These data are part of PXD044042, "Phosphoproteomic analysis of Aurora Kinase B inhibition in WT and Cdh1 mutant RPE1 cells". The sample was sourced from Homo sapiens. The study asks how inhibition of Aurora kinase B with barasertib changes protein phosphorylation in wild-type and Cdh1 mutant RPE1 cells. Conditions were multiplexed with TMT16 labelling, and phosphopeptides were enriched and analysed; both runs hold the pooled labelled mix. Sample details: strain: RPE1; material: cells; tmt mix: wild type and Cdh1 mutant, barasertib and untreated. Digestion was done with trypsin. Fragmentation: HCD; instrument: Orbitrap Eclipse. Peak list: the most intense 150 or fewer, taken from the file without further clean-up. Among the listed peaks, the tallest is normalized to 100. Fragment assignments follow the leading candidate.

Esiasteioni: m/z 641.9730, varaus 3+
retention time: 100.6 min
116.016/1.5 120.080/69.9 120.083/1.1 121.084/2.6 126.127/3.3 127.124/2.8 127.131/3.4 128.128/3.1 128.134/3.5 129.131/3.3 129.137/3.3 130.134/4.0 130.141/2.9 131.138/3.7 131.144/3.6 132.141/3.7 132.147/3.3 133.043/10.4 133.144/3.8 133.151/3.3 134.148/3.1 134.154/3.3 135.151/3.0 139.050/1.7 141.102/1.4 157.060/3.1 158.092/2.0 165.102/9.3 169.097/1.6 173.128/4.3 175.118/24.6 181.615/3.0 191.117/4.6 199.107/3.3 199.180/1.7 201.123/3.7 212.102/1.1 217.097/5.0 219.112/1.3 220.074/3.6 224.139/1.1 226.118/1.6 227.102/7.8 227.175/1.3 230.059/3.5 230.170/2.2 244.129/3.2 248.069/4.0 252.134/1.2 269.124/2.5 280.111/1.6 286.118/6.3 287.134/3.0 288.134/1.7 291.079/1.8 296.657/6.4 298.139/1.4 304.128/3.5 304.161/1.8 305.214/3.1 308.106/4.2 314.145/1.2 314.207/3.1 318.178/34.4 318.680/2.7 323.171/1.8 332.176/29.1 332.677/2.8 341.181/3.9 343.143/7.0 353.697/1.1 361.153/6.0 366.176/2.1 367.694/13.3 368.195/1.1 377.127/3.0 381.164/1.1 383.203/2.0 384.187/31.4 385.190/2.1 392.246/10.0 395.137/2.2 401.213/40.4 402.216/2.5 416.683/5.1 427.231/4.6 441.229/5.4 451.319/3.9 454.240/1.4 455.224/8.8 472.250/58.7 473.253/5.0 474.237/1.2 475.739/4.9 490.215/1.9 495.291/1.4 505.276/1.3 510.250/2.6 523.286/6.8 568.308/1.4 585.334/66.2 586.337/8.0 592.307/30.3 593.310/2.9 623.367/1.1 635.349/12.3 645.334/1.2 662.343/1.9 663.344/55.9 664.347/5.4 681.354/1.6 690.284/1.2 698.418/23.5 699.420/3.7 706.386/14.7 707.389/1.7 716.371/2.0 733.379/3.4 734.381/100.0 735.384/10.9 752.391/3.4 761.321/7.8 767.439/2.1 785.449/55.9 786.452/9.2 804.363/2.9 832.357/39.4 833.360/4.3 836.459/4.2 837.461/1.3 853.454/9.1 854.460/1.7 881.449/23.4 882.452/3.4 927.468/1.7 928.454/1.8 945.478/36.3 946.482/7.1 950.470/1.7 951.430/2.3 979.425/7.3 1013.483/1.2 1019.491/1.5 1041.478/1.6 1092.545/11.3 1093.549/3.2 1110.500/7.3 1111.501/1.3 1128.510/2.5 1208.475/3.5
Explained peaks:
y1 175.118
y2 304.161
y3 401.213
y4 472.250
y5 585.334
y6 698.418
y7 785.449
y8 945.478
y9 1092.545
b1 392.246
b2 523.286
b3 690.284
b4 761.321
b5 832.357
b6 979.425
y1-NH3 158.092
y2-NH3 287.134
y3-H2O 383.203
y3-NH3 384.187
y4-H2O 454.240
y4-NH3 455.224
y5-NH3 568.308
y7-H2O 767.439
y8-H2O 927.468
y8-NH3 928.454
b2-H2O 505.276
b3-H3PO4 592.307
b4-H3PO4 663.344
b5-H3PO4 734.381
b6-H3PO4 881.449
b7-H3PO4 1041.478
b8-H3PO4 1128.510
b8-H2O 1208.475
a2 495.291
a5 804.363
a6 951.430
internal AP-CO 141.102
internal AP 169.097
internal SL-CO 173.128
internal AF-CO 191.117
internal PE-CO 199.107
internal LL-CO 199.180
internal SL 201.123
internal AF 219.112
internal C[Carbamidomethyl]S-CO 220.074
internal PE 227.102
internal LL 227.175
internal C[Carbamidomethyl]S-H2O 230.059
internal C[Carbamidomethyl]S 248.069
internal FC[Carbamidomethyl]-CO 280.111
internal APE 298.139
internal FC[Carbamidomethyl] 308.106
internal SLL 314.207
internal C[Carbamidomethyl]SL-H2O 343.143
internal C[Carbamidomethyl]SL 361.153
internal FC[Carbamidomethyl]S-H2O 377.127
internal FC[Carbamidomethyl]S 395.137
internal C[Carbamidomethyl]SLL 474.237
imm(F) 120.080
imm(C(cam)) 133.043
tag ion 305.214
tag reporter 126.127
tag reporter 127.124
tag reporter 127.131
tag reporter 128.128
tag reporter 128.134
tag reporter 129.131
tag reporter 129.137
tag reporter 130.134
tag reporter 130.141
tag reporter 131.138
tag reporter 131.144
tag reporter 132.141
tag reporter 132.147
tag reporter 133.144
tag reporter 133.151
tag reporter 134.148
tag reporter 134.154
tag reporter 135.151
imm(F) isotope 121.084
y3-NH3 isotope 385.190
y3 isotope 402.216
y4 isotope 473.253
y5 isotope 586.337
b3-H3PO4 isotope 593.310
b4-H3PO4 isotope 664.347
y6 isotope 699.420
b5-H3PO4 isotope 735.384
y7 isotope 786.452
b5 isotope 833.360
b6-H3PO4 isotope 882.452
y8 isotope 946.482
y9 isotope 1093.549
Best candidate: [TMTpro]-SMS[Phospho]AAFC[Carbamidomethyl]SLLAPER (99%)
Mods: a TMTpro tag on the N-terminus, phosphorylation on S3 and carbamidomethylation on C7
Molecular formula: C73[13C]7H132N19[15N]2O27PS2
Monoisotopic mass: 1922.8956 Da
Mass error: +0.8 ppm
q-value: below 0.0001
From protein: Ras and Rab interactor 1 (RIN1, Q13671)
Protein positions: 349-362
Taxon: Homo sapiens
Neutral mass: 1922.897 Da